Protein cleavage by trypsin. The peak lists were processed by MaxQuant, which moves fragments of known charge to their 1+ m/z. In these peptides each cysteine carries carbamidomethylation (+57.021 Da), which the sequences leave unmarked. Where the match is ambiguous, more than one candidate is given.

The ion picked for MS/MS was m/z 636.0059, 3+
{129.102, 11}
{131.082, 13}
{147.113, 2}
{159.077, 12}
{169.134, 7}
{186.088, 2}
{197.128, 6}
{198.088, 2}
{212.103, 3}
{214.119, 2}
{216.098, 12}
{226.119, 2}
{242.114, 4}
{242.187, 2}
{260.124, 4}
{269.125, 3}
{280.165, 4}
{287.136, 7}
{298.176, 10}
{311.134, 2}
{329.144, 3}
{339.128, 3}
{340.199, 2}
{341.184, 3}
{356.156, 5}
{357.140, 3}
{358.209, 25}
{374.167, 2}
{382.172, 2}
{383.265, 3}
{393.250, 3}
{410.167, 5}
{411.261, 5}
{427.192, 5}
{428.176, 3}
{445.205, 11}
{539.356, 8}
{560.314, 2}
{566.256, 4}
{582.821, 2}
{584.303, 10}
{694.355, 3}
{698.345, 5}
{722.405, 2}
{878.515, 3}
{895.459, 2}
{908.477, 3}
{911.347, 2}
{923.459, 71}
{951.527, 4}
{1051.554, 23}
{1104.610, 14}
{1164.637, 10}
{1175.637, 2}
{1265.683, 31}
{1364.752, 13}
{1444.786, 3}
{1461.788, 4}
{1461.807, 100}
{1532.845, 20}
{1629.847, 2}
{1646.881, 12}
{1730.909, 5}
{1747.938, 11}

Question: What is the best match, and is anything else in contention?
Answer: SATNAPVTLKPQNPEPNK (prob. 0.99)

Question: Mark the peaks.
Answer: y1-H2O 129.102, y2^2 131.082, y1 147.113, b2 159.077, int. PV-CO 169.134, int. NA 186.088, int. PV 197.128, int. TN-H2O 198.088, int. NP 212.103, int. TN 216.098, int. PQ 226.119, b3-H2O 242.114, int. LK 242.187, b3 260.124, int. ATN-H2O 269.125, int. PVT-H2O 280.165, int. ATN 287.136, int. PVT 298.176, y3-H2O 340.199, y3-NH3 341.184, b4-H2O 356.156, b4-NH3 357.140, y3 358.209, b4 374.167, int. PVTL 411.261, b5-H2O 427.192, b5-NH3 428.176, b5 445.205, int. PVTLK 539.356, int. PQNPE 566.256, y10^2 582.821, y5 584.303, y6 698.345, y13-H2O^2 722.405, y8 923.459, y9 1051.554, y10 1164.637, y11 1265.683, y12 1364.752, y13-NH3 1444.786, y13 1461.807, y14 1532.845, y15-NH3 1629.847, y15 1646.881, y16-NH3 1730.909, y16 1747.938

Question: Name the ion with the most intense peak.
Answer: m/z 1461.807 is due to y13, that is, the last 13 residues (PVTLKPQNPEPNK), charge 1+.